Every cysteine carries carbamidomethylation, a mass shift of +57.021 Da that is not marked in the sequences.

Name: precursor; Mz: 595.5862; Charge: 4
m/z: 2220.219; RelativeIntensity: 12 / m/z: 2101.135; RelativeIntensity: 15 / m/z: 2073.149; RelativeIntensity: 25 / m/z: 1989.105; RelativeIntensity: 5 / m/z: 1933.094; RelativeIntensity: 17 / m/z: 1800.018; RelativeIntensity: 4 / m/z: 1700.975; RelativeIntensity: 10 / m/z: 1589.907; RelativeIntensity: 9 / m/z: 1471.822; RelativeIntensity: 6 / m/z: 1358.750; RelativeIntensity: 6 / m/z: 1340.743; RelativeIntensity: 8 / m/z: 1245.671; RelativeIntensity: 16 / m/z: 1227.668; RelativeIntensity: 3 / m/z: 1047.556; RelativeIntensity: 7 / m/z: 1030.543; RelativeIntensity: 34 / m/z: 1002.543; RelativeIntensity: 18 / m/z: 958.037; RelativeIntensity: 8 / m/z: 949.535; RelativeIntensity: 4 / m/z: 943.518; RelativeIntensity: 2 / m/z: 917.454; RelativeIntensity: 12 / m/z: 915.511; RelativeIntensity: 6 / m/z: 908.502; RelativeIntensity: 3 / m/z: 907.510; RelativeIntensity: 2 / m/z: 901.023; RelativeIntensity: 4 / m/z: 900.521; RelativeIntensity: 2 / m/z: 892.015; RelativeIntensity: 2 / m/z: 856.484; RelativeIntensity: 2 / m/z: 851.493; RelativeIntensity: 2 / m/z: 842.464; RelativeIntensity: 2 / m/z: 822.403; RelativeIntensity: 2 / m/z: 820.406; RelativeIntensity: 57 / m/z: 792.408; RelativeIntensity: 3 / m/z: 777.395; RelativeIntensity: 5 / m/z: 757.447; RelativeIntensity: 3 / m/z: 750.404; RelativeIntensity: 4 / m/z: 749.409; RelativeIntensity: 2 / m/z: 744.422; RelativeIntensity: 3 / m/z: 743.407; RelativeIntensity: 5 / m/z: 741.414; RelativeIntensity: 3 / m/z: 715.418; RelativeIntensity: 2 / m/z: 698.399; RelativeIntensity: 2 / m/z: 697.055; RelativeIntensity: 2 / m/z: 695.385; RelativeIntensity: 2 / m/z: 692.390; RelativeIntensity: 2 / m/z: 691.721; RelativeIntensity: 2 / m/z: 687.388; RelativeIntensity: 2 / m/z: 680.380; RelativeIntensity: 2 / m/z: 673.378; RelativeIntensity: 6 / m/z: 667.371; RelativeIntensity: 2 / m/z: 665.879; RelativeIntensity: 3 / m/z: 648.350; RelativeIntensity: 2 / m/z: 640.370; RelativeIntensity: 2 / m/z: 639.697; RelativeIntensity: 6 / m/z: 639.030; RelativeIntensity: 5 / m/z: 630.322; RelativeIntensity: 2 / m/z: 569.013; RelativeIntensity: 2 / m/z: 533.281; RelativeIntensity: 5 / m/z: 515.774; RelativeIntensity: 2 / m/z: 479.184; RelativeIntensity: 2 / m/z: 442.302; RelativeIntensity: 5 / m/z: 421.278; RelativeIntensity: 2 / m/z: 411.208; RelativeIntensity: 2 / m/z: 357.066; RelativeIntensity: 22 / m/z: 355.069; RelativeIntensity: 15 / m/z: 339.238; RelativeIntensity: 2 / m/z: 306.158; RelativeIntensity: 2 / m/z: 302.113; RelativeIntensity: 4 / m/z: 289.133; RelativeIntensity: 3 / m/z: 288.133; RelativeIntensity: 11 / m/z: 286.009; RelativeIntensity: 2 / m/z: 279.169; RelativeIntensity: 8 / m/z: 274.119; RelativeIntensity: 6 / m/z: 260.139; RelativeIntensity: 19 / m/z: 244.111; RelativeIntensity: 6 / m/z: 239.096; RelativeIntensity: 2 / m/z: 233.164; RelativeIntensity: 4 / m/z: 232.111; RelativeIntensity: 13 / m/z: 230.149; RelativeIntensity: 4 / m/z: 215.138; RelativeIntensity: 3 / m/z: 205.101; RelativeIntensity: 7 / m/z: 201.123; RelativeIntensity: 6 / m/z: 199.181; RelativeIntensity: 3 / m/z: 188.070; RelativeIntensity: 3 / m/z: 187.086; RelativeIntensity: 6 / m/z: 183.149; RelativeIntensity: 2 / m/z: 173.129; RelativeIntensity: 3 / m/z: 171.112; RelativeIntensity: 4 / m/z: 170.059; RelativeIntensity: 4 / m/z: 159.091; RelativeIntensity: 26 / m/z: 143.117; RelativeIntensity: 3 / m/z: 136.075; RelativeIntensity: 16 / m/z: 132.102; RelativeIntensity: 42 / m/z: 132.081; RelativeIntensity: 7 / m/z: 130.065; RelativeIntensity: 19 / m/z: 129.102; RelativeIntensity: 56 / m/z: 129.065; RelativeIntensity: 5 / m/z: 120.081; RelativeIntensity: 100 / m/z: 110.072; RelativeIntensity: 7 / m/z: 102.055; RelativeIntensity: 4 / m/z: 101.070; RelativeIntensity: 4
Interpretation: TWVRYNPLKSLITKVDWFL
How sure: confident
PTMs: none
Chemical formula: C116H175N27O27
Monoisotopic mass: 2378.3151 Da
Matched intensity: 59%
Bond coverage: 12 of 18
Species: Mus musculus
Neutral mass: 2378.316 Da
Order not fixed by the main ion series: T1-W2, V3-N6, K9-S10, T13-K14
Explained peaks: 132.102: y1; 279.169: y2; 288.133: b2; 820.406: b6; 917.454: b7; 1030.543: b8; 515.774: b8^2; 1245.671: b10; 1358.750: b11; 1471.822: b12; 1700.975: b14; 1800.018: b15; 900.521: b15^2; 958.037: b16^2; 639.030: b16^3; 2101.135: b17; 1227.668: b10-18; 1340.743: b11-18; 842.464: b14-17^2; 892.015: b15-17^2; 949.535: b16-17^2; 260.139: a2; 792.408: a6; 1002.543: a8; 2073.149: a17; 173.129: int. SL-28; 201.123: int. SL; 215.138: int. IT; 230.149: int. TK; 274.119: int. DW-28; 302.113: int. DW; 339.238: int. PLK; 442.302: int. LKSL; 533.281: int. VRYN; 120.081: imm(F); 136.075: imm(Y); 159.091: imm(W)

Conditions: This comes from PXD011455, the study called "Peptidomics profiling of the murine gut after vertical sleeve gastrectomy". Sample source (organism): Mus musculus. Recorded for this sample: extract: 80% acetonitrile supernatant, HLB solid phase extraction, reduced and alkylated peptides. The peptides were measured without protease digestion. MS/MS acquired on Q Exactive.